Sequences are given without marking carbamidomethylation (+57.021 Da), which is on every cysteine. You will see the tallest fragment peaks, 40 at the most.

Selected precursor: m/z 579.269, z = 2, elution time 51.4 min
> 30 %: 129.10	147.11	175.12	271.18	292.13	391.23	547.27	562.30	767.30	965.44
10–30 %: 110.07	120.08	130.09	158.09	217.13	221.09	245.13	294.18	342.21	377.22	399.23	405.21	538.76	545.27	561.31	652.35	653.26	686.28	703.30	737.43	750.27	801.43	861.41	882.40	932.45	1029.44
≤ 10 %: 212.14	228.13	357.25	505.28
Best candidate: KMDDYNPFK
Posterior probability: 0.99
Chemical formula: C52H76N12O16S | Calculated mass: 1156.5223 Da | Explained intensity: 33% | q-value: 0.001 | Species: Dehalobacter restrictus | Peptide ends: one end was not made by the enzyme
Annotated peaks: 120.08 imm. F | 129.10 y1-H2O | 130.09 y1-NH3 | 147.11 y1 | 294.18 y2 | 391.23 y3 | 505.28 y4 | 653.26 b5 | 750.27 b6-NH3 | 767.30 b6 | 1029.44 y8

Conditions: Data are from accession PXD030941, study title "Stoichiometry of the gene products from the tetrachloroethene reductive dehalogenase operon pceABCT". The biological material was derived from Dehalobacter restrictus. Proteolysis was carried out with trypsin. How were the spectra acquired? On Orbitrap Exploris 480, using HCD.